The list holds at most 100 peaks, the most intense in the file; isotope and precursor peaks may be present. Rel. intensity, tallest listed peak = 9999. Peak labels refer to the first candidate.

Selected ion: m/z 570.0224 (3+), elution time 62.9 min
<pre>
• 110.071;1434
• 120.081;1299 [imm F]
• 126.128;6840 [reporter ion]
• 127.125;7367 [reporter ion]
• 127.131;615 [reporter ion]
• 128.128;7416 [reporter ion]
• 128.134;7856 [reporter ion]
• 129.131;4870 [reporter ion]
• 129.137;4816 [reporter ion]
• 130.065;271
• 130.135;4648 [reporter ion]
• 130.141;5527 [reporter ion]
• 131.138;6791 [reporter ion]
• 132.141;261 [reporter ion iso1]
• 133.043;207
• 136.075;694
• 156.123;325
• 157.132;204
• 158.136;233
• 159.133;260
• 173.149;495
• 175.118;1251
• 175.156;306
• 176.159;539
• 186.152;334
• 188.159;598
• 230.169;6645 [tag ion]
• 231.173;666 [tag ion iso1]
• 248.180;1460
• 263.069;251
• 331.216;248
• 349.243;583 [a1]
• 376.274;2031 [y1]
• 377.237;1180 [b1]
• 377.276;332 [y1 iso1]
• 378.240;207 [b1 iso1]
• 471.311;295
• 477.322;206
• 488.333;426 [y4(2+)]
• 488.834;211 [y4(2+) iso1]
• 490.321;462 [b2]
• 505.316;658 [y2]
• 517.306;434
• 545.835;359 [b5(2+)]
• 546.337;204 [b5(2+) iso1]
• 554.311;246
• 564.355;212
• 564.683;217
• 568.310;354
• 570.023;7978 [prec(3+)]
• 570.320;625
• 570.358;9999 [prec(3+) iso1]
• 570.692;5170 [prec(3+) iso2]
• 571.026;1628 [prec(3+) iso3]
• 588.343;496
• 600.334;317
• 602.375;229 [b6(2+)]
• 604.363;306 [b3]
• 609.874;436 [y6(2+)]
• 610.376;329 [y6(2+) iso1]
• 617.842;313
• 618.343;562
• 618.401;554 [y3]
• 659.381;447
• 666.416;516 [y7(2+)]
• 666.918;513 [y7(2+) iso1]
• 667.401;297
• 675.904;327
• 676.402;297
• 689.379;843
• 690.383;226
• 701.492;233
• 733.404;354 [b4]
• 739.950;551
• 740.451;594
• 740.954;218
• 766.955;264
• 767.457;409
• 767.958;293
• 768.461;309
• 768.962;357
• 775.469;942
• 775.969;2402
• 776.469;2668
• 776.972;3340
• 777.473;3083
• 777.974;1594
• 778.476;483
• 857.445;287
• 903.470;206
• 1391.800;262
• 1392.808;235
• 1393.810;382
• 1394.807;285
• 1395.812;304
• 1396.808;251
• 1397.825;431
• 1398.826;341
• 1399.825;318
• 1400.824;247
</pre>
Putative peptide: (tmt)-FLNEK(tmt)LEK(tmt) (99%)
Modifications: a TMT 6/10/11-plex tag on the N-terminus, a TMT 6/10/11-plex tag on K5 and a TMT 6/10/11-plex tag on K8
Error: -5.0 ppm
Intensity explained: 73%
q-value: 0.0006
Order taken from the database: none

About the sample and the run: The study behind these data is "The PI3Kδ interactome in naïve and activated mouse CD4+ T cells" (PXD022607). Sample from Mus musculus. Experimental condition: material: CD4+ T cell blasts; extract: streptavidin affinity purification; mixed: p110δ-AviTag vs control pull-down, unstimulated vs TCR-stimulated. The proteins had been digested by trypsin. Spectra were acquired by HCD fragmentation; the instrument was Q Exactive Plus.